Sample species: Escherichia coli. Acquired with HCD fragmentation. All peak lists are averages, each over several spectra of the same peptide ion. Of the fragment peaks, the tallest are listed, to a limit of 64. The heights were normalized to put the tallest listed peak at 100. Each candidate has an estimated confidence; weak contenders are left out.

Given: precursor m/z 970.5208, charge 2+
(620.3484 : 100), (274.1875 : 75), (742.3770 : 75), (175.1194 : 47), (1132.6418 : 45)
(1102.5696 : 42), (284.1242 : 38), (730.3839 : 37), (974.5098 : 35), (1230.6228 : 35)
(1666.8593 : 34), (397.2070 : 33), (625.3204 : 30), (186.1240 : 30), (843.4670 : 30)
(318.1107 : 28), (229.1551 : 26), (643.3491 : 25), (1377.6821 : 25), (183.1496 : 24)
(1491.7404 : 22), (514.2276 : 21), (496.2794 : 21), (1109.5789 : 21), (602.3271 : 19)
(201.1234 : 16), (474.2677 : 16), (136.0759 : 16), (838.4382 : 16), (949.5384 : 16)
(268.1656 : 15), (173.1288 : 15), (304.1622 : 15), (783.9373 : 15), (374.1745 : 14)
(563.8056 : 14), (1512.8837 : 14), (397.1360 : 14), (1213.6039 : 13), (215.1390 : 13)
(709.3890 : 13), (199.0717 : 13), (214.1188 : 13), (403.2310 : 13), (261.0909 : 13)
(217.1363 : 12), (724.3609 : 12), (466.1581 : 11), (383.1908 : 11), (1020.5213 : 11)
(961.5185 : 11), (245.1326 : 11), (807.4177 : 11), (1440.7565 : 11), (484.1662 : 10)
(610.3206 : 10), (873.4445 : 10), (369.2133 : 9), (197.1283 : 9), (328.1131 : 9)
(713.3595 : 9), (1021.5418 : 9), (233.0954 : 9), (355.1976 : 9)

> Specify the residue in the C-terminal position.
R, arginine.

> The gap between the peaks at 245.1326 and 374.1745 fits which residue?
Peak-to-peak difference 129.0419; matches glutamate (E), residue mass 129.0426.

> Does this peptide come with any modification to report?
No reportable modification.

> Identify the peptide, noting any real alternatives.
MLEVLDIPREMLPEVR (confidence 99%)

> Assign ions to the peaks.
175.1194	y1
217.1363	a2
245.1326	b2
274.1875	y2
374.1745	b3
403.2310	y3
563.8056	y9++
620.3484	y10++
783.9373	y13++
873.4445	y7
961.5185	p-H2O++
1109.5789	y9-NH3
1440.7565	b12
1666.8593	b14

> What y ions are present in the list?
y1, y2, y3, y7, y9, y10 and y13.

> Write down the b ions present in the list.
b2, b3, b12 and b14.